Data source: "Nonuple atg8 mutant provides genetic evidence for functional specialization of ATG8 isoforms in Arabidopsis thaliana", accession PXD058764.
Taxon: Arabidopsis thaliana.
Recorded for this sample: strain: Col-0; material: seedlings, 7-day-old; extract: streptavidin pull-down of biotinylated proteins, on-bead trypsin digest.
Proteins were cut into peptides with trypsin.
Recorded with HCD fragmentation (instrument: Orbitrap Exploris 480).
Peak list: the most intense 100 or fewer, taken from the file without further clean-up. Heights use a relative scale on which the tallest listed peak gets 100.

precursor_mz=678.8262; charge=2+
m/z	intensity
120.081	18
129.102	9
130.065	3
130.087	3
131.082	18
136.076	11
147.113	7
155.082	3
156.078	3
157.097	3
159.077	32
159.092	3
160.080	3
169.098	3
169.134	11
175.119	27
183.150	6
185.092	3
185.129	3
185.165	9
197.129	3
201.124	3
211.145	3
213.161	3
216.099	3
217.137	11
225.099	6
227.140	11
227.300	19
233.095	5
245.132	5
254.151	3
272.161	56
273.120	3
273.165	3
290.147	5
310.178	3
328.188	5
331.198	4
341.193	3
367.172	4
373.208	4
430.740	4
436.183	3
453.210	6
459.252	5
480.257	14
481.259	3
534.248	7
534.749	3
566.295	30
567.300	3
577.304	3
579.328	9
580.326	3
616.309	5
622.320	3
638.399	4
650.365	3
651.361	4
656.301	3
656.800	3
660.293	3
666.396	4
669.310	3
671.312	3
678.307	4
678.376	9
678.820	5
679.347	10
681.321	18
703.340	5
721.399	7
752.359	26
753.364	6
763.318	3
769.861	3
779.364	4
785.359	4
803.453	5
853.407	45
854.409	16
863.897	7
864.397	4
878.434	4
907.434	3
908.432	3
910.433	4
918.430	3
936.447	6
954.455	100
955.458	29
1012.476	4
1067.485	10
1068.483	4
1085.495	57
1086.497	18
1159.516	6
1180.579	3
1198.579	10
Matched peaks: y1 175.119; y2 290.147; y3 453.210; y4 566.295; y5 681.321; y6 752.359; y7 853.407; y8 954.455; y9 1085.495; y10 1198.579; b2 159.077; b3 272.161; y2-NH3 273.120; y3-NH3 436.183; y8-H2O 936.447; y9-H2O 1067.485; y9-H2O++ 534.248; y10-H2O 1180.579; b3-H2O 254.151; a2 131.082; internal AL 185.129; internal LM-CO 217.137; internal MT 233.095; internal LM 245.132; Imm-Y 136.076; b2 iso1 160.080; b3 iso1 273.165; y9-H2O++ iso1 534.749; y4 iso1 567.300; y6 iso1 753.364; y7 iso1 854.409; y8 iso1 955.458; y9-H2O iso1 1068.483; y9 iso1 1086.497
First choice: SALMTTADLYDR
ID confidence: 99%
Modified residues: none; Chemical formula: C57H93N15O21S; Bond coverage: 10 of 11; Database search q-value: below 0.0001